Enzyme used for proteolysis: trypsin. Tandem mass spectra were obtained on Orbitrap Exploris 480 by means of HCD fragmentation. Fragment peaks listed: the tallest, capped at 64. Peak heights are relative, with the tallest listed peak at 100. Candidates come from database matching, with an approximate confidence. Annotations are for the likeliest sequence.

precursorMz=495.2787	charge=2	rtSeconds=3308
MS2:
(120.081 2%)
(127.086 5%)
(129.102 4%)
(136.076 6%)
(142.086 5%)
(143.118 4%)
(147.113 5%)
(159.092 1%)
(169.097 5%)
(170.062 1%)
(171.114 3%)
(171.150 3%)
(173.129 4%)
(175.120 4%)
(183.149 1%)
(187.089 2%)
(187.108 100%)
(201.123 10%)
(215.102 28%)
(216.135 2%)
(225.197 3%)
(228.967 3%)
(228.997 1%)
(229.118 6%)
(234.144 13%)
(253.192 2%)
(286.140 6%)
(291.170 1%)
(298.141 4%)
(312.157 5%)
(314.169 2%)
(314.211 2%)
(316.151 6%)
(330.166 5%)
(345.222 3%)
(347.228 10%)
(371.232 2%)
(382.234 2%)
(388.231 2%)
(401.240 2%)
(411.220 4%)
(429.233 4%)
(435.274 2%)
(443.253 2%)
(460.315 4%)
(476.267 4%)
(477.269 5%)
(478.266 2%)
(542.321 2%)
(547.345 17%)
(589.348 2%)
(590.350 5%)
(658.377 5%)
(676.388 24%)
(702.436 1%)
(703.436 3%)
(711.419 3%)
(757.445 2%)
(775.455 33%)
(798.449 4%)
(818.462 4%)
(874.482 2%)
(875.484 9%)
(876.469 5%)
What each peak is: {"y1-H2O": 129.102, "y1": 147.113, "int. SL-CO": 173.129, "a2": 187.108, "int. SL": 201.123, "b2": 215.102, "y2-H2O": 216.135, "int. VE": 229.118, "y2": 234.144, "int. VES-H2O": 298.141, "int. ESL-H2O": 312.157, "b3": 314.169, "int. VES": 316.151, "int. ESL": 330.166, "y3": 347.228, "y7++": 388.231, "int. SLLS": 401.240, "int. VESL": 429.233, "int. ESLL": 443.253, "y4": 460.315, "y5": 547.345, "y6-H2O": 658.377, "y6": 676.388, "y7-H2O": 757.445, "y7": 775.455}
Best candidate: DVVESLLSK
Estimated probability: 0.99
Calculated mass: 988.5441 Da